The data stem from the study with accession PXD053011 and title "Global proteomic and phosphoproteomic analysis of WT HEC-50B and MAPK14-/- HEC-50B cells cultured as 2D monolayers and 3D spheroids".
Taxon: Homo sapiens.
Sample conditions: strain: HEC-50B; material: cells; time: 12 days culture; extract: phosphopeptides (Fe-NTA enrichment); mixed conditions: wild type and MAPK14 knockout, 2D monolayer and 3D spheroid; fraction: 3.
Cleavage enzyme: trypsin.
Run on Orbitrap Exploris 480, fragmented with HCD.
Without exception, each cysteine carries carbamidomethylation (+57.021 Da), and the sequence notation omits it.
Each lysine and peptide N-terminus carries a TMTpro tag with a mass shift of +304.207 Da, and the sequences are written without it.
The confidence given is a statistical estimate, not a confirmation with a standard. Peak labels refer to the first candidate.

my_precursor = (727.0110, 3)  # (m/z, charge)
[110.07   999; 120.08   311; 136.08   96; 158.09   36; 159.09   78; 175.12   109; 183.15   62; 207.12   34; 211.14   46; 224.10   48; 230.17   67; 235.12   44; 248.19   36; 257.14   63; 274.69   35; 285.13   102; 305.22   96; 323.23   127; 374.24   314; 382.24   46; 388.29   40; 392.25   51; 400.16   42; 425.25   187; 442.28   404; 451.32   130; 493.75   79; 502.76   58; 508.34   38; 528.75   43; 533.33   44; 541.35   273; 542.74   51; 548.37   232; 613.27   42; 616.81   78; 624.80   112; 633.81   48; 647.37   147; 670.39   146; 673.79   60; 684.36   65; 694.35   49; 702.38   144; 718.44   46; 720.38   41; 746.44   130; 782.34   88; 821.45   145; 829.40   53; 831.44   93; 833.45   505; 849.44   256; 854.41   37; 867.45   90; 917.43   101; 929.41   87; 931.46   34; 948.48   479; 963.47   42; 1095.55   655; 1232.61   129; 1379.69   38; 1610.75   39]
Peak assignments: 175.12 (y1) | 442.28 (y4) | 541.35 (y5) | 670.39 (y6) | 833.45 (y7) | 948.48 (y8) | 1095.55 (y9) | 1232.61 (y10) | 616.81 (y10^2+) | 1379.69 (y11) | 1610.75 (y14) | 854.41 (y15^2+) | 542.74 (b7^2+) | 673.79 (b9^2+) | 158.09 (y1-NH3) | 425.25 (y4-NH3) | 931.46 (y8-NH3) | 702.38 (b5-H3PO4) | 782.34 (b5-H2O) | 849.44 (b6-H3PO4) | 929.41 (b6-H2O) | 493.75 (b7-H3PO4^2+) | 624.80 (b9-H3PO4^2+) | 694.35 (parent-H3PO4^3+) | 183.15 (PL-CO internal) | 211.14 (PL internal) | 257.14 (FH-CO internal) | 285.13 (FH internal) | 400.16 (HFD internal) | 613.27 (PSGSFH internal) | 110.07 (H immonium) | 120.08 (F immonium) | 136.08 (Y immonium) | 305.22 (intact tag)
Top candidate: S(ph)PSGSFHFDYEVPLGR
Certainty: likely, 70%
Lower-ranked matches: SPS(ph)GSFHFDYEVPLGR [long shot, 30%]
Too few site-determining ions to place the modification firmly.
From protein: Rho GTPase-activating protein 6 (ARHGAP6, O43182); Organism: Homo sapiens